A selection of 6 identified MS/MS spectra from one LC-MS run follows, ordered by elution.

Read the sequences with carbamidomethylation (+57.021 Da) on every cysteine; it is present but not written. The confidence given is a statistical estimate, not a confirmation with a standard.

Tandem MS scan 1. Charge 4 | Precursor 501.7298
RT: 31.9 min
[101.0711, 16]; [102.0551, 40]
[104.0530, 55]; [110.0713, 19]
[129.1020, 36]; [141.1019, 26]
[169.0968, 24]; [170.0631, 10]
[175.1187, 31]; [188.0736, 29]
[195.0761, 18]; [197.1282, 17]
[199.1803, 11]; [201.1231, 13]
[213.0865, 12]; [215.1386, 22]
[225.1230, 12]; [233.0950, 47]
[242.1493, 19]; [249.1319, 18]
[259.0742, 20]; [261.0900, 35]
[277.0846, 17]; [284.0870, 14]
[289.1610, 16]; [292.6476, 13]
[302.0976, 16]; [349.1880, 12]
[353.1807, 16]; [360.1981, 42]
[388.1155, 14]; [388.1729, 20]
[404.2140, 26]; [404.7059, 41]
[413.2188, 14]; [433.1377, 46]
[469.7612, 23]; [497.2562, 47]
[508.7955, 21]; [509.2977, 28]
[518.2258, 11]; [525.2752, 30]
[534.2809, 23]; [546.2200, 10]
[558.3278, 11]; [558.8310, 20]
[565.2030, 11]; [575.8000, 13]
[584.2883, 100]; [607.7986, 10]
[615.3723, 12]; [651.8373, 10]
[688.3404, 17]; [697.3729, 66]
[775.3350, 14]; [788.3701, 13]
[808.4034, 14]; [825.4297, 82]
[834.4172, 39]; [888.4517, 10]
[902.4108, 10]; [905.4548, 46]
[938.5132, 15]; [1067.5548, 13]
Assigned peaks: y5 (584.2883); y7 (825.4297); y6 (697.3729); immonium M (104.0530); y4 (497.2562); a2 (233.0950); b4 (433.1377); y3 (360.1981); y7-NH3²⁺ (404.7059); immonium E (102.0551); b2 (261.0900); y1 (175.1187); y9-H2O²⁺ (525.2752); y7-H2O²⁺ (404.2140); y8²⁺ (469.7612); y9²⁺ (534.2809); internal-EM[+15.9949]-H2O (259.0742); immonium H (110.0713); internal-IQ (242.1493); y4²⁺ (249.1319); internal-EM[+15.9949] (277.0846); internal-EGD (302.0976); y2 (289.1610); immonium Q (101.0711); y8 (938.5132); y7-NH3 (808.4034); y7²⁺ (413.2188); internal-EGD-H2O (284.0870); y10-CH4SO²⁺ (575.8000); internal-LS (201.1231); y5²⁺ (292.6476); y9 (1067.5548); y6²⁺ (349.1880); a5 (518.2258); y10²⁺ (607.7986); b5 (546.2200)
Leading candidate: MEGDLNEM[+15.9949]EIQLSHANR as its M+1 isotope
Estimated confidence: 98%
Other possibilities: n/a
Chemical formula: C80H131N25O31S2
Calculated mass: 2001.8884 Da
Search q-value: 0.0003
Stretches of unproven order: M1-E2, G3-D4, N6-E7

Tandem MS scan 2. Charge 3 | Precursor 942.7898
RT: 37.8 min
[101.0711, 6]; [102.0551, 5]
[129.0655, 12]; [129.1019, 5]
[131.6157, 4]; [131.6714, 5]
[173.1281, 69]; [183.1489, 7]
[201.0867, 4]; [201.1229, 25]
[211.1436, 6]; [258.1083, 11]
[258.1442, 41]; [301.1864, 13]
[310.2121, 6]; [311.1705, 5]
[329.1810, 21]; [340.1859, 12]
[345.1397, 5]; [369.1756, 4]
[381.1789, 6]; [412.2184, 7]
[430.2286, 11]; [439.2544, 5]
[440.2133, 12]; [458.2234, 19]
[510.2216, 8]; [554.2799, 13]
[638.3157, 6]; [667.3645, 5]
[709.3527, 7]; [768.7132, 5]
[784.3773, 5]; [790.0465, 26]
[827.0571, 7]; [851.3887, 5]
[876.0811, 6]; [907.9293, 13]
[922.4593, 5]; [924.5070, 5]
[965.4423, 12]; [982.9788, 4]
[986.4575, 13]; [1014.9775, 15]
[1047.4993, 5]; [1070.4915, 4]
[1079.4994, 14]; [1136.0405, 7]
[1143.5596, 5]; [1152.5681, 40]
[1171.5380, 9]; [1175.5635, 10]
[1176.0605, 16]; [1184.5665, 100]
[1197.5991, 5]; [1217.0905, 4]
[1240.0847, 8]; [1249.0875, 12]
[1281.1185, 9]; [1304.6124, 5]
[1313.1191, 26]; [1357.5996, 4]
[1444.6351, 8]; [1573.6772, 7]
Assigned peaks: y22²⁺ (1184.5665); a2 (173.1281); b3 (258.1442); y22-CH4SO²⁺ (1152.5681); y25²⁺ (1313.1191); b2 (201.1229); b4 (329.1810); b5 (458.2234); y22-NH3²⁺ (1176.0605); y19²⁺ (1014.9775); y20²⁺ (1079.4994); y9 (986.4575); internal-PLEVD (554.2799); y17²⁺ (907.9293); a4 (301.1864); internal-GA (129.0655); b5-H2O (440.2133); internal-EPL (340.1859); y18²⁺ (965.4423); y23²⁺ (1249.0875); internal-GAE (258.1083); a5 (430.2286); y22-H2O²⁺ (1175.5635); y11 (1171.5380); y25-CH4SO²⁺ (1281.1185); y23-H2O²⁺ (1240.0847); y14 (1444.6351); y4 (510.2216); y6 (709.3527); y15 (1573.6772); y21²⁺ (1136.0405); internal-PL-CO (183.1489); y3 (381.1789); immonium Q (101.0711); internal-PL (211.1436); y5 (638.3157); internal-PLEV (439.2544); y20-CH4SO²⁺ (1047.4993); y16²⁺ (851.3887); b4-H2O (311.1705); y9-CH4SO (922.4593); y1-H2O (129.1019); y25-NH3²⁺ (1304.6124); internal-PLEVDL (667.3645); immonium E (102.0551); y20-H2O²⁺ (1070.4915); internal-AE (201.0867); y19-CH4SO²⁺ (982.9788); y23-CH4SO²⁺ (1217.0905); y13 (1357.5996)
Leading candidate: SLGAEPLEVDLKESGEGQGGYAKEM[+15.9949]SK as its M+1 isotope
Estimated confidence: 99%
Other possibilities: n/a
Chemical formula: C119H193N31O46S
Calculated mass: 2824.3437 Da
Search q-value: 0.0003
Stretches of unproven order: S1-L2, G15-E16, G17-Q18, G19-Y21, M25-K27

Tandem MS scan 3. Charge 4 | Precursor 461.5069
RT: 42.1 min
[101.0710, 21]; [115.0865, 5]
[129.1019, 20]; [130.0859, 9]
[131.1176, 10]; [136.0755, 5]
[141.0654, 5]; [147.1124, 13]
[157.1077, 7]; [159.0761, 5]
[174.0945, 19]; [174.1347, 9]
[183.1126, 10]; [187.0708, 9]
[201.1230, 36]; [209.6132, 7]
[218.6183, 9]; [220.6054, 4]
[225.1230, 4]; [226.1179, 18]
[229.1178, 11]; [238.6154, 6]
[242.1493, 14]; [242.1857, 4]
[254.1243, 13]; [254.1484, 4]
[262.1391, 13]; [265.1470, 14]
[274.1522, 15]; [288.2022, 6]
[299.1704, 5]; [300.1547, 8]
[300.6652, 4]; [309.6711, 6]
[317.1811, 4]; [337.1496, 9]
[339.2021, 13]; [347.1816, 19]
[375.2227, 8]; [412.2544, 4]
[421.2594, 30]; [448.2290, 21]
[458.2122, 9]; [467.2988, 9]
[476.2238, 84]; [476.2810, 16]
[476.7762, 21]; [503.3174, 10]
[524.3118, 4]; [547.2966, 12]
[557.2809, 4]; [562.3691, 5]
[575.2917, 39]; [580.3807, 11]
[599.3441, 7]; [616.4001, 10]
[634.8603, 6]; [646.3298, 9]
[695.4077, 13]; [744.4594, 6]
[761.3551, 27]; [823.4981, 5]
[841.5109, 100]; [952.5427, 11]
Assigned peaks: y7 (841.5109); b3 (476.2238); b4 (575.2917); internal-EV-CO (201.1230); y7²⁺ (421.2594); b6 (761.3551); immonium Q (101.0710); a3 (448.2290); y8-NH3²⁺ (476.7762); y1-H2O (129.1019); b2²⁺ (174.0945); b2 (347.1816); internal-QP (226.1179); y8-H2O²⁺ (476.2810); internal-LQ (242.1493); y2 (262.1391); y1 (147.1124); internal-PQLKID (695.4077); internal-LQP (339.2021); a4 (547.2966); internal-PQLKI (580.3807); y8-NH3 (952.5427); internal-EV (229.1178); y5 (616.4001); y4 (503.3174); b5 (646.3298); internal-AD (187.0708); y1-NH3 (130.0859); internal-PQLK (467.2988); b3-H2O (458.2122); y3 (375.2227); internal-EVA (300.1547); y10²⁺ (599.3441); y11²⁺ (634.8603); b3²⁺ (238.6154); y6 (744.4594); y7-H2O (823.4981); internal-AD-CO (159.0761); y7-H2O²⁺ (412.2544); internal-LK (242.1857); b4-H2O (557.2809)
Leading candidate: RW[+3.9949]EVADLQPQLKIDK
Estimated confidence: 90%
Other possibilities: n/a
Chemical formula: C82H135N23O25
Calculated mass: 1841.9999 Da
Error: -0.8 ppm
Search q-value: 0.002
Stretches of unproven order: R1-W2, L7-Q8

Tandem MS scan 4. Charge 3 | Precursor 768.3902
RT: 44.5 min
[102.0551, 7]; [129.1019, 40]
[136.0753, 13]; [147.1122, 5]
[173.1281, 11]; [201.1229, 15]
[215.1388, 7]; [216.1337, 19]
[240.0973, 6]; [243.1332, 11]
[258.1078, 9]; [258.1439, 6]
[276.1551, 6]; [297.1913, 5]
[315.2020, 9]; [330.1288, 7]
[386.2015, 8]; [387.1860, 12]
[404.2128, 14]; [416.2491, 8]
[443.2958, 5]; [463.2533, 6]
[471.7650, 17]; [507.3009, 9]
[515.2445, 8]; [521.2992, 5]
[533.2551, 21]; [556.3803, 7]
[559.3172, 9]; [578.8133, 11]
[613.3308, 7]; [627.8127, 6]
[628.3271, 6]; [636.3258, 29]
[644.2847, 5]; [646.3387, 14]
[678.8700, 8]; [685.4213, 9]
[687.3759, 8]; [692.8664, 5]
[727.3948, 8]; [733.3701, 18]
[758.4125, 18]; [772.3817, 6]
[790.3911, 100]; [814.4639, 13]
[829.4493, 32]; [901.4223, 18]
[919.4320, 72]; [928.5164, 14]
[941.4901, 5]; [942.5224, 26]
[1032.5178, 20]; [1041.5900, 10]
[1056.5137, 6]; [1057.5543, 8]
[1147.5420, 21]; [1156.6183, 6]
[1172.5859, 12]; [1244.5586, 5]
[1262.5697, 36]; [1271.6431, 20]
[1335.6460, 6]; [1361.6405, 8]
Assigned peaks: y7 (790.3911); y8 (919.4320); y1-H2O (129.1019); y11 (1262.5697); b11²⁺ (636.3258); b8 (942.5224); y10 (1147.5420); y4 (533.2551); y9 (1032.5178); b11 (1271.6431); b2 (216.1337); y8-H2O (901.4223); y6 (733.3701); b8²⁺ (471.7650); internal-SL (201.1229); y3 (404.2128); y5 (646.3387); b7 (814.4639); y3-NH3 (387.1860); b10²⁺ (578.8133); internal-LE (243.1332); internal-SL-CO (173.1281); b9 (1041.5900); b3 (315.2020); internal-Q[+0.9840]Q (258.1078); b6 (685.4213); y4-H2O (515.2445); y12 (1361.6405); y3-H2O (386.2015); immonium E (102.0551); internal-VDD (330.1288); internal-LE-CO (215.1388); b5 (556.3803); y2-H2O (258.1439); y2 (276.1551); b11-NH3²⁺ (627.8127); y7-H2O (772.3817); b8-NH3²⁺ (463.2533); y5-H2O (628.3271); b10 (1156.6183); b9²⁺ (521.2992); b4 (443.2958); b3-H2O (297.1913); y11-H2O (1244.5586); y1 (147.1122); b12²⁺ (692.8664)
Leading candidate: SKVKLEQ[+0.9840]QVDDLEGSLEQEK
Estimated confidence: 95%
Other possibilities: n/a
Chemical formula: C97H163N25O39
Calculated mass: 2302.1540 Da
Error: -2.3 ppm
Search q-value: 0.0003
Stretches of unproven order: S1-K2

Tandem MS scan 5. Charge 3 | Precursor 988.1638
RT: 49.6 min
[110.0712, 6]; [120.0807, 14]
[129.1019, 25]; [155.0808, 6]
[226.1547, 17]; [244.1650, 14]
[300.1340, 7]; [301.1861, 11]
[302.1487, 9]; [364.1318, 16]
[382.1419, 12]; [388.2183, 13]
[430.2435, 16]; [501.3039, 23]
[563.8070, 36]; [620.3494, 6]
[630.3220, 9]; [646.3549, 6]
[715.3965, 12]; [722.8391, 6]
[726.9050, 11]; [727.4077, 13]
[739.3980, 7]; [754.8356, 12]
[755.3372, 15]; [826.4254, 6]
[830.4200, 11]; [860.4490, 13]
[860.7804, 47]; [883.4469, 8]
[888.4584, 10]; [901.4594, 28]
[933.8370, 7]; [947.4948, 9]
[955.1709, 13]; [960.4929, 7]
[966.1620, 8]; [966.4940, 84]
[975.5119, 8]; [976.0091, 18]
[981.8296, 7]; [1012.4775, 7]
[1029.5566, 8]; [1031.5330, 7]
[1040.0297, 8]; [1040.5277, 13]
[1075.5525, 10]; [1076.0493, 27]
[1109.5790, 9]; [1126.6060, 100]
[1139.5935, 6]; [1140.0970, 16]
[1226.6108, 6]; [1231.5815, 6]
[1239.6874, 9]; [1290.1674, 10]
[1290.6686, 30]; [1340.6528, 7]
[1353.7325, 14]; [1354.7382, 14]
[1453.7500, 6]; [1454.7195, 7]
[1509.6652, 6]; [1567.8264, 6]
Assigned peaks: y11 (1126.6060); prec-CH4SO³⁺+i (966.4940); y25³⁺+i (860.7804); y11²⁺ (563.8070); y25²⁺+i (1290.6686); y9 (901.4594); y21²⁺+i (1076.0493); y1-H2O (129.1019); y5 (501.3039); y19²⁺+i (976.0091); y2-H2O (226.1547); y22²⁺+i (1140.0970); b3-H2O (364.1318); internal-PGFK (430.2435); b14²⁺+i (755.3372); y2 (244.1650); immonium F (120.0807); y13+i (1354.7382); y13 (1353.7325); y20²⁺+i (1040.5277); y14²⁺+i (727.4077); y4 (388.2183); y25³⁺ (860.4490); b3 (382.1419); y7 (715.3965); b14²⁺ (754.8356); y8 (830.4200); y3 (301.1861); y14²⁺ (726.9050); y25²⁺ (1290.1674); y21²⁺ (1075.5525); y12 (1239.6874); y11-NH3 (1109.5790); internal-PGFKAE (630.3220); internal-PGF (302.1487); y19²⁺ (975.5119); prec-CH4SO³⁺ (966.1620); y9-H2O (883.4469); y20²⁺ (1040.0297); y10 (1029.5566); y22²⁺ (1139.5935); y12²⁺ (620.3494); y15 (1567.8264); internal-PG (155.0808)
Leading candidate: FSM[+15.9949]PGFKAEGPEVDVNLPKADVDISGPK as its M+2 isotope
Estimated confidence: 99%
Other possibilities: n/a
Chemical formula: C132H206N32O43S
Calculated mass: 2959.4637 Da
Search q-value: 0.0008
Stretches of unproven order: F1-M3, P4-F6, G10-V13, V22-D23, P27-K28

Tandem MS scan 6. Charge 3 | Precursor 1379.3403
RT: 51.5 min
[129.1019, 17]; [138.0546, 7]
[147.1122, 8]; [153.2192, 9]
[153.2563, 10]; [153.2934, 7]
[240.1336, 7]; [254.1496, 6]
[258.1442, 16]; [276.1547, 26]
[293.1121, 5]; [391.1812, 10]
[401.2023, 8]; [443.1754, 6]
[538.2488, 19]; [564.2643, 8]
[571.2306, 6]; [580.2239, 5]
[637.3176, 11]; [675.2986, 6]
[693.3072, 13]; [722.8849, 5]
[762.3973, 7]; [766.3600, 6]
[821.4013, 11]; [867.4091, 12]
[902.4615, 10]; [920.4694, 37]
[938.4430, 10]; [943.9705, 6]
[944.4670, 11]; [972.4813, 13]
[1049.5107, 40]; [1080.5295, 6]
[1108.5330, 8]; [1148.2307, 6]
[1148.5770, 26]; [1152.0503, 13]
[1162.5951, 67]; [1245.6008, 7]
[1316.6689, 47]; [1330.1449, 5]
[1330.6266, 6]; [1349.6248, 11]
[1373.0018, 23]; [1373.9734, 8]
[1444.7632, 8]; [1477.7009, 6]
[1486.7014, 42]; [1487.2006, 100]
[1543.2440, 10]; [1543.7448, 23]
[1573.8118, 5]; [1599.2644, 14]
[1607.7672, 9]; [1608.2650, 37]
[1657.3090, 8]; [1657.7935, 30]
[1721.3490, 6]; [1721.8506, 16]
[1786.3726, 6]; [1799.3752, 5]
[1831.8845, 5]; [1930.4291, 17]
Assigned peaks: y28²⁺+i (1487.2006); b10 (1162.5951); y12 (1316.6689); y28²⁺ (1486.7014); b9 (1049.5107); y30²⁺+i (1608.2650); b8 (920.4694); y10 (1148.5770); y2 (276.1547); y29²⁺+i (1543.7448); y4 (538.2488); y1-H2O (129.1019); y2-H2O (258.1442); y32²⁺+i (1721.8506); b6 (693.3072); y18²⁺ (972.4813); y22²⁺ (1152.0503); y7 (867.4091); b7 (821.4013); y17²⁺+i (944.4670); y5 (637.3176); y3 (391.1812); b8-H2O (902.4615); y8 (938.4430); y29²⁺ (1543.2440); y30²⁺ (1607.7672); y31²⁺ (1657.3090); y13 (1444.7632); b4 (401.2023); y1 (147.1122); y21²⁺ (1108.5330); b5 (564.2643); b6-H2O (675.2986); y28-H2O²⁺ (1477.7009); y17²⁺ (943.9705); internal-PSEE (443.1754); y6 (766.3600); y32²⁺ (1721.3490); internal-PSEEQ (571.2306); b3-H2O (254.1496); b16 (1831.8845); y13²⁺ (722.8849); y14 (1573.8118); internal-EY (293.1121); y25²⁺ (1330.1449)
Leading candidate: LSAEYEKVELPSEEQVSGSQGPSEEKPAPLATEVFDEK as its M+2 isotope
Estimated confidence: 90%
Other possibilities: LSAEYEKVELPSEEQ[+0.9840]VSGSQGPSEEKPAPLATEVFDEK as its M+1 isotope (confidence 5%)
Chemical formula: C180H281N43O68
Calculated mass: 4132.9852 Da
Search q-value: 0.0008
Stretches of unproven order: L1-E4, P11-E13, E14-V16, G18-Q20, P22-E24, P27-A28, P29-L30

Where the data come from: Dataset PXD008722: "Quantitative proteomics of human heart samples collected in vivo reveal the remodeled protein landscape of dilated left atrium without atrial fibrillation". The sample was sourced from Homo sapiens. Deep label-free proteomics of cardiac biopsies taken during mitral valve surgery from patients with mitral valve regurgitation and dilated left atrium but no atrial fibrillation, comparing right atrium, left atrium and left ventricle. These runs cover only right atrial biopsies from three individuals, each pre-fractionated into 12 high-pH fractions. The protein sample was treated with trypsin for digestion. Instrument: Q Exactive; fragmentation: HCD.